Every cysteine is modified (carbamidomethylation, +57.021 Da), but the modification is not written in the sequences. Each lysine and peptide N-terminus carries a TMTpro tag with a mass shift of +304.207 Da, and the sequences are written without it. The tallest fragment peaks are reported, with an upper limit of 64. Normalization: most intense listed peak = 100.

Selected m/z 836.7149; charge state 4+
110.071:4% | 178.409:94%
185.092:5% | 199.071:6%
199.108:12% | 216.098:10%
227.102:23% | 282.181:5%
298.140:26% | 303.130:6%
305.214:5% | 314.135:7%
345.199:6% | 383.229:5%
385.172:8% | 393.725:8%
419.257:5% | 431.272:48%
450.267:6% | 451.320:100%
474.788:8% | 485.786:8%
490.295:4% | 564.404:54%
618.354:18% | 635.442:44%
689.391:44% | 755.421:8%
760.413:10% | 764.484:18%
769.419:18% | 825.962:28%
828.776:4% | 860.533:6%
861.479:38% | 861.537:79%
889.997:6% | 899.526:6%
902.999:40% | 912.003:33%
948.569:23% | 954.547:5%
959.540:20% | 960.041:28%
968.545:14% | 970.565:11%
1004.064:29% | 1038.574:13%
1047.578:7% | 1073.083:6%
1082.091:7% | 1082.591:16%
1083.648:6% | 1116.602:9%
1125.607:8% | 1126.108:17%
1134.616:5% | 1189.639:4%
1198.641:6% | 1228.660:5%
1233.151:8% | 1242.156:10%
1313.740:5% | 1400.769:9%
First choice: NAQAPLALTESHLATLASSSQSPEAIK
Certainty: confident
PTMs: only the fixed ones
Calculated monoisotopic mass: 3342.8280 Da
Matched intensity: 84%
Backbone bonds with an ion: 23 of 26
Protein: Dual E2 ubiquitin-conjugating enzyme/E3 ubiquitin-protein ligase BIRC6 (BIRC6, Q9NR09)
Organism: Homo sapiens
Measured neutral mass: 3342.830 Da
Order taken from the database: P5-L6, T9-E10
Marked peaks: y(1) 451.320 | y(5) 861.537 | y(2) 564.404 | y(5)^2 431.272 | y(3) 635.442 | b(4) 689.391 | b(15)-H2O^2 902.999 | b(14)^2 861.479 | b(15)^2 912.003 | b(17)^2 1004.064 | b(13)^2 825.962 | b(16)-NH3^2 960.041 | internal-PEA 298.140 | internal-PE 227.102 | y(6) 948.569 | b(16)-H2O^2 959.540 | b(12)^2 769.419 | y(4) 764.484 | b(3) 618.354 | b(20)-NH3^2 1126.108 | b(19)-NH3^2 1082.591 | b(16)^2 968.545 | b(18)-H2O^2 1038.574 | internal-PE-CO 199.108 | b(7) 970.565 | b(22)^2 1242.156 | internal-SQ 216.098 | b(12)-H2O^2 760.413 | b(11) 1400.769 | internal-SPEA 385.172 | y(6)^2 474.788 | b(22)-H2O^2 1233.151 | b(20)-H2O^2 1125.607 | b(18)^2 1047.578 | internal-SPE 314.135 | b(19)-H2O^2 1082.091 | b(6) 899.526 | b(8) 1083.648 | internal-SSQ 303.130 | b(21)^2 1198.641 | b(1) 419.257 | internal-APL 282.181 | b(20)^2 1134.616 | intact tag 305.214 | b(10) 1313.740 | internal-SP 185.092 | imm. H 110.071 | b(21)-H2O^2 1189.639 | b(2) 490.295

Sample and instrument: The sample analysed here came from Homo sapiens. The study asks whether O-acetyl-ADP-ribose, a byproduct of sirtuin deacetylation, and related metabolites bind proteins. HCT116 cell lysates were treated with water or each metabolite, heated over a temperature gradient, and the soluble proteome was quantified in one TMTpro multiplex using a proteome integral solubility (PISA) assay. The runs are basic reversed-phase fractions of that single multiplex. Experimental condition: strain: HCT116; material: cell lysate; extract: soluble fraction after 48-58 °C heat gradient; multiplexed treatments: water control, O-acetyl-ADP-ribose, ADP-ribose, nicotinamide, NAD, AMP (1 mM each). The proteins underwent trypsin digestion. Spectra were acquired by HCD fragmentation; the instrument was Orbitrap Fusion Lumos.